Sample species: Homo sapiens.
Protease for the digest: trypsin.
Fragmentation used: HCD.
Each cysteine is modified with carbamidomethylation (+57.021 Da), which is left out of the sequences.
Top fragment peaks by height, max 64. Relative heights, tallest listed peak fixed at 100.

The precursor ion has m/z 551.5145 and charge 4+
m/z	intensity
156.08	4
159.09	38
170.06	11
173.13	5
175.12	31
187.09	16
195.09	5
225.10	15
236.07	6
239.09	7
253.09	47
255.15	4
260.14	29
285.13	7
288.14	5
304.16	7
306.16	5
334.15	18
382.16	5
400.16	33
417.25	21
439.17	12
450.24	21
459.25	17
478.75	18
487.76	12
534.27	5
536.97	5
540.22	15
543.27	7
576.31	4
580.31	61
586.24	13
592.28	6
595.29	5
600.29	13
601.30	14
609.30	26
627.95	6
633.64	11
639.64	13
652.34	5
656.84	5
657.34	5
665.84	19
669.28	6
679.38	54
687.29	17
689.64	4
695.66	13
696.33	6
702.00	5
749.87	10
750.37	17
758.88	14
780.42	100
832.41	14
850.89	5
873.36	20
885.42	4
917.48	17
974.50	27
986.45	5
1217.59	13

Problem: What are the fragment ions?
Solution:
780.42  y6
580.31  y4
679.38  y5
253.09  internal DH
159.09  imm W
400.16  internal DHF
175.12  y1
260.14  a2
974.50  y8
609.30  y10++
417.25  y3
450.24  y7-H2O++
873.36  b6
665.84  y11++
478.75  y8-H2O++
334.15  internal FW
687.29  b5
917.48  y7
459.25  y7++
750.37  y12-NH3++
540.22  b4
225.10  internal DH-CO
832.41  y13++
758.88  y12++
1217.59  y10
600.29  y10-H2O++
586.24  internal WDHF
439.17  internal WDH
487.76  y8++
749.87  y12-H2O++
543.27  y9-H2O++
285.13  internal HF
304.16  y2
669.28  b5-H2O
657.34  y11-H2O++ 13C
306.16  internal FW-CO
656.84  y11-H2O++
986.45  b7
288.14  b2
195.09  internal GH

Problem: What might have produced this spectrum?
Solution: TWDHFWLNEGHTVYLER
Estimated probability: 99%

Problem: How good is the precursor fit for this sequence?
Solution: Against the calculated m/z of 551.5143, the error is +0.3 ppm.